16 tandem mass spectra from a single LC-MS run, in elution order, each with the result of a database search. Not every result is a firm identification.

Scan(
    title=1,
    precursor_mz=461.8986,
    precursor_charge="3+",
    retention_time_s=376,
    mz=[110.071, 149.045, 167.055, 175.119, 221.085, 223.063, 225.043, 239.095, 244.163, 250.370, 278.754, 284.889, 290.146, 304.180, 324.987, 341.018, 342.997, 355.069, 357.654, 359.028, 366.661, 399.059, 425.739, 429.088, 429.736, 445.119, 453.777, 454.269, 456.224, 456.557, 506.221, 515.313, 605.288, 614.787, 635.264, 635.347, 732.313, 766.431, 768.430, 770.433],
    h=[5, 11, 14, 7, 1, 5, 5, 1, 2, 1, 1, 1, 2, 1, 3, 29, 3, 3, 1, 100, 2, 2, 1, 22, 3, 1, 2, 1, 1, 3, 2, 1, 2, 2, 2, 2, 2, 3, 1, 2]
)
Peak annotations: [(175.119, "y1"), (290.146, "y2"), (506.221, "y4"), (635.264, "y5"), (732.313, "y6"), (366.661, "y6^2+"), (515.313, "b2"), (605.288, "b8^2+"), (357.654, "y6-H2O^2+"), (635.347, "b3-NH3"), (456.224, "precursor-NH3^3+"), (110.071, "imm H")]
Top hit: (+229.16)-REHPESEDR (confidence 90%)
Calculated monoisotopic mass: 1382.6741 Da; Precursor mass error: -0.1 ppm; Intensity explained: 12%

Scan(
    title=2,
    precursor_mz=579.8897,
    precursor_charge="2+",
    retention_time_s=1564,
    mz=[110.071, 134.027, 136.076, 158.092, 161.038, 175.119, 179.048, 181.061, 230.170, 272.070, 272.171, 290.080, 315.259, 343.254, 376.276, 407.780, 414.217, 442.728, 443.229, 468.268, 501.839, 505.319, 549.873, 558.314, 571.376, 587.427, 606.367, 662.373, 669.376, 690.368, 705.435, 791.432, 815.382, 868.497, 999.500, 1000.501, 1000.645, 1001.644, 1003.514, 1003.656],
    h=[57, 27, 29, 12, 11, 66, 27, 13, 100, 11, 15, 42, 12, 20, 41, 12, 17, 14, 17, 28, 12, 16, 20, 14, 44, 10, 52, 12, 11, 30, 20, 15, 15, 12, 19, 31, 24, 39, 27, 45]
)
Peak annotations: [(175.119, "y1"), (587.427, "b1"), (158.092, "y1-NH3"), (571.376, "precursor-NH3^2+"), (230.170, "whole tag")]
Top hit: (+229.16)-K(+229.16)IGAVGR (confidence 85%); or none of these (confidence 15%)
Calculated monoisotopic mass: 1157.7650 Da; Precursor mass error: -0.2 ppm; Intensity explained: 22%

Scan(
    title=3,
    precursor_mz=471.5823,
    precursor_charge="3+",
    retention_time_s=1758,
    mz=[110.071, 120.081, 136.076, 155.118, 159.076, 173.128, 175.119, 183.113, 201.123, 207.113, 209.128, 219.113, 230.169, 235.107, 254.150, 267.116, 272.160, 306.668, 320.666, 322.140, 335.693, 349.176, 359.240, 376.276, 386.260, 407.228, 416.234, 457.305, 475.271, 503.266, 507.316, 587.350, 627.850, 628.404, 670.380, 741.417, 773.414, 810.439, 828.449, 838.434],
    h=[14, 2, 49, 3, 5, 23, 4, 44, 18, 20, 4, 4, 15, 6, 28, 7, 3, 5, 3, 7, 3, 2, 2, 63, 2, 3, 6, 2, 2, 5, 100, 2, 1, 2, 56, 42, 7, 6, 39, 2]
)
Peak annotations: [(175.119, "y1"), (359.240, "y3"), (587.350, "y5"), (773.414, "y7"), (416.234, "b2"), (503.266, "b3"), (320.666, "b4^2+"), (349.176, "b5^2+"), (475.271, "a3"), (110.071, "imm H"), (230.169, "whole tag")]
Top hit: (+229.16)-ADSHGELDLAR (confidence 90%)
Calculated monoisotopic mass: 1411.7258 Da; Precursor mass error: -0.5 ppm; Intensity explained: 10%

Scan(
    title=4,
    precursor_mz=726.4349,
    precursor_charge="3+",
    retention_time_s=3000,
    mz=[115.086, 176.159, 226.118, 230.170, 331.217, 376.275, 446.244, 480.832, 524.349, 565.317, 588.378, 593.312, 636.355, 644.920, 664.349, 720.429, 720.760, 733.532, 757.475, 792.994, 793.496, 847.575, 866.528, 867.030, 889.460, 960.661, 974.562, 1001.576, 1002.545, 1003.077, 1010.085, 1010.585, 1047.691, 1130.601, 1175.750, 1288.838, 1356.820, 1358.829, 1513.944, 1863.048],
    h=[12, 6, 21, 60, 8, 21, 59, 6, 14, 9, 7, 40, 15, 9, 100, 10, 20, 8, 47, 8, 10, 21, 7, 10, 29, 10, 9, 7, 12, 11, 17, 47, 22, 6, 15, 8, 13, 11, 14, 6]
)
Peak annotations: [(376.275, "y1"), (733.532, "y2"), (847.575, "y3"), (960.661, "y4"), (480.832, "y4^2+"), (1047.691, "y5"), (524.349, "y5^2+"), (1175.750, "y6"), (588.378, "y6^2+"), (1288.838, "y7"), (644.920, "y7^2+"), (1513.944, "y9"), (757.475, "y9^2+"), (792.994, "y10^2+"), (866.528, "y11^2+"), (331.217, "b1"), (446.244, "b2"), (593.312, "b3"), (664.349, "b4"), (889.460, "b6"), (1002.545, "b7"), (1130.601, "b8"), (565.317, "a3"), (636.355, "a4"), (720.429, "precursor-H2O^3+"), (720.760, "precursor-NH3^3+"), (226.118, "internal PQ"), (230.170, "whole tag"), (793.496, "y10^2+ iso1"), (867.030, "y11^2+ iso1")]
Top hit: (+229.16)-TDFAPQLQSLNK(+229.16)K(+229.16) (confidence 99%)
Calculated monoisotopic mass: 2176.2824 Da; Precursor mass error: +0.2 ppm; Intensity explained: 82%

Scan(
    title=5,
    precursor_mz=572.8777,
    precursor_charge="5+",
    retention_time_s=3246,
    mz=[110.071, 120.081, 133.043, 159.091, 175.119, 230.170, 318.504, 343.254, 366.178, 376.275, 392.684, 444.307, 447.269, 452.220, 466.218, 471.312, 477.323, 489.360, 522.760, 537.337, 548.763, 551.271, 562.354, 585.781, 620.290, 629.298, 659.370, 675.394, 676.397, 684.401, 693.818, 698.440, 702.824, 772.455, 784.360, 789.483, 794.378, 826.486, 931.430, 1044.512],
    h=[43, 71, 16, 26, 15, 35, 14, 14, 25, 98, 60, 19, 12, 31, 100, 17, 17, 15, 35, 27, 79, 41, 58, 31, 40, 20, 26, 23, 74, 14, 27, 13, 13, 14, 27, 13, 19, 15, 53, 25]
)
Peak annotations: [(175.119, "y1"), (794.378, "y6"), (931.430, "y7"), (466.218, "y7^2+"), (537.337, "b3"), (684.401, "b4"), (548.763, "b7^2+"), (366.178, "b7^3+"), (110.071, "imm H"), (120.081, "imm F"), (133.043, "imm C(cam)"), (230.170, "whole tag")]
Top hit: (+229.16)-GIHFC(+57.02)HDLVSLC(+57.02)NFHNYDNLR (confidence 90%)
Calculated monoisotopic mass: 2859.3536 Da; Precursor mass error: -0.5 ppm; Intensity explained: 38%
Apparently also in the isolation window: (+229.16)-HC(+57.02)QEFLGSSEVINWK(+229.16) [z=4] - y1 376.275, y2 562.354, y3 676.397, b4 784.360, y4 789.483, b6 1044.512

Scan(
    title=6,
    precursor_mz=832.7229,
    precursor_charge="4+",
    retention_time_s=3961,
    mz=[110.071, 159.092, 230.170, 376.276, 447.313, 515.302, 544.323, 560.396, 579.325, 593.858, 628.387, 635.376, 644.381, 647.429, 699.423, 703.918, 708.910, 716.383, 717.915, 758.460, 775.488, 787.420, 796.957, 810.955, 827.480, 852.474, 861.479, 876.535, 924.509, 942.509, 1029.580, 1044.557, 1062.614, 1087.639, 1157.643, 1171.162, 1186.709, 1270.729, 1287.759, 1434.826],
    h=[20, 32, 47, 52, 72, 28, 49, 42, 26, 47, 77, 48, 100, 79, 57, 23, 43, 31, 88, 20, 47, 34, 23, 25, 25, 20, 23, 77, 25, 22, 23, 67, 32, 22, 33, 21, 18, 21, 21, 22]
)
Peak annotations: [(579.325, "y4"), (716.383, "y5"), (787.420, "y6"), (1044.557, "y9"), (1157.643, "y10"), (1270.729, "y11"), (515.302, "b3"), (628.387, "b4"), (699.423, "b5"), (827.480, "b6"), (942.509, "b7"), (924.509, "b14^2+"), (1029.580, "b16^2+"), (1171.162, "b19^2+"), (110.071, "imm H"), (230.170, "whole tag")]
Top hit: (+229.16)-DLGLAQDSATSTK(+229.16)TPILLGSLAHQIYR (confidence 99%)
Calculated monoisotopic mass: 3326.8604 Da; Precursor mass error: +0.6 ppm; Intensity explained: 35%
Apparently also in the isolation window: (+229.16)-LK(+229.16)EEEVTFWTQSLAK(+229.16) [z=3] - y1 376.276, y2 447.313, y3 560.396, y4 647.429, y5 775.488, y6 876.535, y7 1062.614, b5 1087.639, b6 1186.709, b7 1287.759, b8 1434.826

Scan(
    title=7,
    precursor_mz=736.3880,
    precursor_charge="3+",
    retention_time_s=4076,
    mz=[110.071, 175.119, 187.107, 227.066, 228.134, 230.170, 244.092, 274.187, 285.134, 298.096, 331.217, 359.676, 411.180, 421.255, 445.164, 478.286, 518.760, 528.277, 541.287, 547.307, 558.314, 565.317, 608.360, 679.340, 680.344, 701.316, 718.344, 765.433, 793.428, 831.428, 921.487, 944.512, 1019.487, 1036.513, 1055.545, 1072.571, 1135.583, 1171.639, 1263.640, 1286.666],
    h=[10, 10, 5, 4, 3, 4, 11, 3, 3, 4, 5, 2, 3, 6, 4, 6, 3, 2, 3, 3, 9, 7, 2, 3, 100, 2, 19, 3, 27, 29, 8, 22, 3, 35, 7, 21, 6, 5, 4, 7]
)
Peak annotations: [(175.119, "y1"), (274.187, "y2"), (421.255, "y3"), (558.314, "y4"), (718.344, "y5"), (359.676, "y5^2+"), (831.428, "y6"), (944.512, "y7"), (1072.571, "y8"), (1171.639, "y9"), (1286.666, "y10"), (331.217, "b1"), (478.286, "b2"), (565.317, "b3"), (680.344, "b4"), (793.428, "b5"), (921.487, "b6"), (1036.513, "b7"), (1135.583, "b8"), (1263.640, "b9"), (541.287, "y4-NH3"), (701.316, "y5-NH3"), (1055.545, "y8-NH3"), (528.277, "y8-NH3^2+"), (547.307, "b3-H2O"), (1019.487, "b7-NH3"), (765.433, "a5"), (228.134, "internal VQ"), (244.092, "internal QD"), (285.134, "internal HF"), (298.096, "internal C(+57.02)H"), (411.180, "internal LC(+57.02)H"), (445.164, "internal C(+57.02)HF"), (110.071, "imm H"), (230.170, "whole tag")]
Top hit: (+229.16)-TFSDIQDVQILC(+57.02)HFVR (confidence 99%)
Calculated monoisotopic mass: 2206.1408 Da; Precursor mass error: +0.6 ppm; Intensity explained: 96%

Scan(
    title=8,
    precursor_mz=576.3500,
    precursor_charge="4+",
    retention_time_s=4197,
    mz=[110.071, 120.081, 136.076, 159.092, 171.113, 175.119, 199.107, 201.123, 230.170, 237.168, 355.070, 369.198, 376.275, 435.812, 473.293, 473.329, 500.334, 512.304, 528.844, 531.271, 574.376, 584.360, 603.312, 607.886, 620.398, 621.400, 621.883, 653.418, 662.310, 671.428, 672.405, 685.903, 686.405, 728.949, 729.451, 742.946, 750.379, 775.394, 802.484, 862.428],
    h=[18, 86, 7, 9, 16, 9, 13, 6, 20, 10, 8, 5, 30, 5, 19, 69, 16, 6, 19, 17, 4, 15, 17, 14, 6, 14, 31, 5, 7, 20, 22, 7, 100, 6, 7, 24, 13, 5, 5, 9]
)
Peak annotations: [(376.275, "y1"), (473.329, "y2"), (237.168, "y2^2+"), (574.376, "y3"), (671.428, "y4"), (435.812, "b4^2+"), (500.334, "b5^2+"), (528.844, "b6^2+"), (621.883, "b7^2+"), (686.405, "b8^2+"), (742.946, "b9^2+"), (653.418, "y4-H2O"), (171.113, "internal PT-CO"), (199.107, "internal PT"), (120.081, "imm F"), (159.092, "imm W"), (230.170, "whole tag")]
Top hit: (+229.16)-IGK(+229.16)LEGWELFPTPK(+229.16) (confidence 99%)
Calculated monoisotopic mass: 2301.3705 Da; Precursor mass error: +0.2 ppm; Intensity explained: 66%

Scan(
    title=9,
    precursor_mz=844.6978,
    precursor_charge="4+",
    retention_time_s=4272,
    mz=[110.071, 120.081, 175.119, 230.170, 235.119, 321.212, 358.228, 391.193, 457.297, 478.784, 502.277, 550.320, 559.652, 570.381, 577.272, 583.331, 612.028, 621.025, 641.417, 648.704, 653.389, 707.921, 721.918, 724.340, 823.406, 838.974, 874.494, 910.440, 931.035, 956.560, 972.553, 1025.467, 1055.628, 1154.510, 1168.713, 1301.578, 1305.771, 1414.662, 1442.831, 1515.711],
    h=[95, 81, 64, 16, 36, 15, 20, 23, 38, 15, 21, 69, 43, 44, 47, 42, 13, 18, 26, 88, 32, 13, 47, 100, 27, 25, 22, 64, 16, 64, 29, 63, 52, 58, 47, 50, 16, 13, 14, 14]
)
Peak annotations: [(175.119, "y1"), (391.193, "y3"), (577.272, "y4"), (724.340, "y5"), (823.406, "y6"), (910.440, "y7"), (1025.467, "y8"), (1154.510, "y9"), (1301.578, "y10"), (1414.662, "y11"), (1515.711, "y12"), (358.228, "b1"), (457.297, "b2"), (570.381, "b3"), (641.417, "b4"), (956.560, "b7"), (1055.628, "b8"), (1168.713, "b9"), (1305.771, "b10"), (653.389, "b10^2+"), (1442.831, "b11"), (721.918, "b11^2+"), (838.974, "b13^2+"), (559.652, "b13^3+"), (874.494, "b14^2+"), (583.331, "b14^3+"), (931.035, "b15^2+"), (621.025, "b15^3+"), (972.553, "b16-H2O^2+"), (235.119, "internal HP"), (110.071, "imm H"), (120.081, "imm F"), (230.170, "whole tag")]
Top hit: (+229.16)-QVIASDLVLHHPHALTLFEDSVFWTDR (confidence 99%)
Calculated monoisotopic mass: 3374.7615 Da; Precursor mass error: +0.2 ppm; Intensity explained: 85%

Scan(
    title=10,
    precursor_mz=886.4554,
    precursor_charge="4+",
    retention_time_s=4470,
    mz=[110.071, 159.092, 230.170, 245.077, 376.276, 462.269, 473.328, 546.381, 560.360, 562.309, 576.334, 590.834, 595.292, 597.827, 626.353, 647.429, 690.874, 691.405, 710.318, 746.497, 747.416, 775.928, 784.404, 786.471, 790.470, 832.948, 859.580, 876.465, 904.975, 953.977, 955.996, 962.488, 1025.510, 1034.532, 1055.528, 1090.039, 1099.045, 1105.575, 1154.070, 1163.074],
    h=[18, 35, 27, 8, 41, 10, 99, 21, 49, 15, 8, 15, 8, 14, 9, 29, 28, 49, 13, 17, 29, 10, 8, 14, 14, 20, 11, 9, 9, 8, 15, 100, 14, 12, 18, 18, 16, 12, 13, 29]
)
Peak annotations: [(376.276, "y1"), (473.328, "y2"), (560.360, "y3"), (691.405, "y4"), (790.470, "y5"), (1034.532, "y7"), (1105.575, "y8"), (595.292, "b3"), (710.318, "b4"), (590.834, "b6^2+"), (626.353, "b7^2+"), (690.874, "b8^2+"), (747.416, "b9^2+"), (775.928, "b10^2+"), (832.948, "b11^2+"), (876.465, "b12^2+"), (904.975, "b13^2+"), (962.488, "b14^2+"), (1055.528, "b15^2+"), (1099.045, "b16^2+"), (1163.074, "b17^2+"), (953.977, "b14-NH3^2+"), (1090.039, "b16-H2O^2+"), (1154.070, "b17-H2O^2+"), (245.077, "internal DE"), (159.092, "imm W"), (230.170, "whole tag")]
Top hit: (+229.16)-SYDDLK(+229.16)AELGNSGDWSQIADEVMSPK(+229.16) (confidence 99%)
Calculated monoisotopic mass: 3541.7855 Da; Precursor mass error: +2.0 ppm; Intensity explained: 78%

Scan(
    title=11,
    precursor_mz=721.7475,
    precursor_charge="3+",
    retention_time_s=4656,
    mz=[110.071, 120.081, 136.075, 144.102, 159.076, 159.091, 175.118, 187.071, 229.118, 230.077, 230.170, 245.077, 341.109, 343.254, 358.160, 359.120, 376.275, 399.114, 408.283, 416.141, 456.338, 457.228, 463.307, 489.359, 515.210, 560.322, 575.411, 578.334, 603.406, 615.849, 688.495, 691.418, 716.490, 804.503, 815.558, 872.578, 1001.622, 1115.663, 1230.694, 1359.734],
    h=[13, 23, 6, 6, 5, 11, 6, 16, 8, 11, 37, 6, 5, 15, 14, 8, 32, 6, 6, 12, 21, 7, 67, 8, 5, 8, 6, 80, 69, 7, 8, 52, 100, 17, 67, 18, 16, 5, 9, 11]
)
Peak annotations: [(376.275, "y1"), (463.307, "y2"), (578.334, "y3"), (691.418, "y4"), (804.503, "y5"), (343.254, "b1"), (456.338, "b2"), (603.406, "b3"), (716.490, "b4"), (815.558, "b5"), (872.578, "b6"), (1001.622, "b7"), (1115.663, "b8"), (1230.694, "b9"), (1359.734, "b10"), (560.322, "y3-H2O"), (575.411, "a3"), (688.495, "a4"), (159.076, "internal GE-CO"), (187.071, "internal GE"), (229.118, "internal LD"), (230.077, "internal ND"), (245.077, "internal DE"), (341.109, "internal END-H2O"), (358.160, "internal DEL"), (359.120, "internal END"), (416.141, "internal GEND"), (120.081, "imm F"), (230.170, "whole tag")]
Top hit: (+229.16)-ILFIVGENDELLDSK(+229.16) (confidence 99%)
Calculated monoisotopic mass: 2162.2240 Da; Precursor mass error: -1.6 ppm; Intensity explained: 90%

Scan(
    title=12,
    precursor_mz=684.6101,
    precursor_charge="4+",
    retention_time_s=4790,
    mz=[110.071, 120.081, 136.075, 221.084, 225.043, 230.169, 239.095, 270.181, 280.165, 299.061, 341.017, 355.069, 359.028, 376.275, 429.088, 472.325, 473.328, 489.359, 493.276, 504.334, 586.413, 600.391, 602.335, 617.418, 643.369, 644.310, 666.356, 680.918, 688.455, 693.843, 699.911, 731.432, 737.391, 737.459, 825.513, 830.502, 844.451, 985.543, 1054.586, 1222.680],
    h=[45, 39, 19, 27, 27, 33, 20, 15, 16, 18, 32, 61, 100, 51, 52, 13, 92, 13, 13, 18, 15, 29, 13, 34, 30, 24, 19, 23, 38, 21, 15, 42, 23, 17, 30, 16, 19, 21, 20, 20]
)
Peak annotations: [(666.356, "y5"), (737.391, "y6"), (644.310, "b8^2+"), (693.843, "b9^2+"), (844.451, "b5-H2O"), (110.071, "imm H"), (120.081, "imm F"), (136.075, "imm Y"), (230.169, "whole tag")]
Top hit: (+229.16)-FWLADC(+57.02)HQVLETVGLASQLYR (confidence 60%); or none of these (confidence 40%)

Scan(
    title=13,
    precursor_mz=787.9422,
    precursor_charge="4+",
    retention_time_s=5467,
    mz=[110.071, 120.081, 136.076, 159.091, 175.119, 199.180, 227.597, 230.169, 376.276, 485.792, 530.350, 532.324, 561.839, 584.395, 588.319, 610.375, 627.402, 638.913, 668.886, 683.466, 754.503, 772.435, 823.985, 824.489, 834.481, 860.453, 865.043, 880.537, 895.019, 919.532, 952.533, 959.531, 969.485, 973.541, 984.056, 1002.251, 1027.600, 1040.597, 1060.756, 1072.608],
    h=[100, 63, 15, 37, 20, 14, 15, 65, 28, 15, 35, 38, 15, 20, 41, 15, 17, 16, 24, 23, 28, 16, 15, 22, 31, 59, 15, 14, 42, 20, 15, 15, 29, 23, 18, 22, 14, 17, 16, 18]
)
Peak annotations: [(376.276, "y1"), (668.886, "y8^2+"), (895.019, "y12^2+"), (952.533, "y13^2+"), (584.395, "b4"), (683.466, "b5"), (754.503, "b6"), (159.091, "imm W"), (230.169, "whole tag")]
Top hit: (+229.16)-GILAVAWSM(+15.99)ADPELLLSC(+57.02)GK(+229.16)DAK(+229.16) (confidence 90%)
Calculated monoisotopic mass: 3147.7281 Da; Precursor mass error: +3.7 ppm; Intensity explained: 26%

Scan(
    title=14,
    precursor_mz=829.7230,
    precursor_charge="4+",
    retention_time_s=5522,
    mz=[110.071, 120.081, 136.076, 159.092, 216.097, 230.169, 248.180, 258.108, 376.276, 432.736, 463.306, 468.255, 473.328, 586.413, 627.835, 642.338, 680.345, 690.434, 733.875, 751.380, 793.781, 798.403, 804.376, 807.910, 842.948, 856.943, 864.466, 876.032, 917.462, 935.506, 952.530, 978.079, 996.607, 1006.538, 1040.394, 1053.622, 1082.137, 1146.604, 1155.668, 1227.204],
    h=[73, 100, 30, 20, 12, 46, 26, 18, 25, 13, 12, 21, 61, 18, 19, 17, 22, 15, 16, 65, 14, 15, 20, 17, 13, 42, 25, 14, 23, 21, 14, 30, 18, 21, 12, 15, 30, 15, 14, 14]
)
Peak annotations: [(876.032, "y10^2+"), (996.607, "y13^2+"), (1053.622, "y14^2+"), (1082.137, "y15^2+"), (1155.668, "y16^2+"), (680.345, "b4"), (751.380, "b5"), (864.466, "b6"), (935.506, "b7"), (1006.538, "b8"), (120.081, "imm F"), (136.076, "imm Y"), (230.169, "whole tag")]
Top hit: (+229.16)-AYSEALAAFGNGALFVEK(+229.16)FIEK(+229.16)PR (confidence 90%)
Calculated monoisotopic mass: 3314.8636 Da; Precursor mass error: -0.2 ppm; Intensity explained: 41%

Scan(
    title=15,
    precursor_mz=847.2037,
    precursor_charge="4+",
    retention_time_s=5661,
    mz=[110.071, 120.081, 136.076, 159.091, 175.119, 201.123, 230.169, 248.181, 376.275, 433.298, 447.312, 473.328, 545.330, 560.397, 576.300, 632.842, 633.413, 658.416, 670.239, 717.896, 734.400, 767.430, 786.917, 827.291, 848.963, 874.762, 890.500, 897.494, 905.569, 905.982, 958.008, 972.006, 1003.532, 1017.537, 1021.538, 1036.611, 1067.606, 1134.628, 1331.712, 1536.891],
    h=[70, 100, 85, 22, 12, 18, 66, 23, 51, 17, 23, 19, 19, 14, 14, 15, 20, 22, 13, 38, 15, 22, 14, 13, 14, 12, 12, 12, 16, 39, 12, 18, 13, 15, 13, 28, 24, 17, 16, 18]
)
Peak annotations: [(175.119, "y1"), (897.494, "y6"), (1067.606, "y8"), (1331.712, "y10"), (576.300, "b8^2+"), (632.842, "b9^2+"), (717.896, "b11^2+"), (767.430, "b12^2+"), (848.963, "b13^2+"), (905.982, "b15^2+"), (110.071, "imm H"), (120.081, "imm F"), (136.076, "imm Y"), (159.091, "imm W"), (230.169, "whole tag")]
Top hit: (+229.16)-NIRPSC(+57.02)HGILGVYGGMIYTGIFYWILR (confidence 90%)
Calculated monoisotopic mass: 3384.7831 Da; Precursor mass error: +0.8 ppm; Intensity explained: 55%

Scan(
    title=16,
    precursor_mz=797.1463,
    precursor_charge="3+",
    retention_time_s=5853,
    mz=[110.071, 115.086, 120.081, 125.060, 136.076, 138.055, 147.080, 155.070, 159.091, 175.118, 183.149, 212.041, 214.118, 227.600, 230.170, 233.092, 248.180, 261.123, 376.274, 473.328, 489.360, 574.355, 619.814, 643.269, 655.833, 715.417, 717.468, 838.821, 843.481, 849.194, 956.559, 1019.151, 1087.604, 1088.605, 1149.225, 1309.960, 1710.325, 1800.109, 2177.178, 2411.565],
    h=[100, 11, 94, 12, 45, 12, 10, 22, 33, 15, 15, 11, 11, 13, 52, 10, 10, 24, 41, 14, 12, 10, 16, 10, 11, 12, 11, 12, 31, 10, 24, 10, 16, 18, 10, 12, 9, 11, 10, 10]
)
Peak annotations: [(376.274, "y1"), (489.360, "y2"), (717.468, "y4"), (715.417, "b5"), (843.481, "b6"), (956.559, "b7"), (1087.604, "b8"), (136.076, "imm Y"), (230.170, "whole tag"), (1088.605, "b8 iso1")]
Top hit: (+229.16)-VSAIDQLMPYLVLDILK(+229.16) (confidence 90%)
Calculated monoisotopic mass: 2388.4108 Da; Precursor mass error: +2.6 ppm; Intensity explained: 32%

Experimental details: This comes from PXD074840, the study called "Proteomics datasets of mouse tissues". The origin of the sample is Mus musculus. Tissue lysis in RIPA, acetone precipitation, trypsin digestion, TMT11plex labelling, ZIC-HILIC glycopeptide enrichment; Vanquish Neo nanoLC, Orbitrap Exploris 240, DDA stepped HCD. Experimental condition: strain: C57BL/6N; sex: male and female mixed in TMT set. The sample was digested using trypsin. The spectra come from Orbitrap Exploris 240, and fragmentation was by HCD.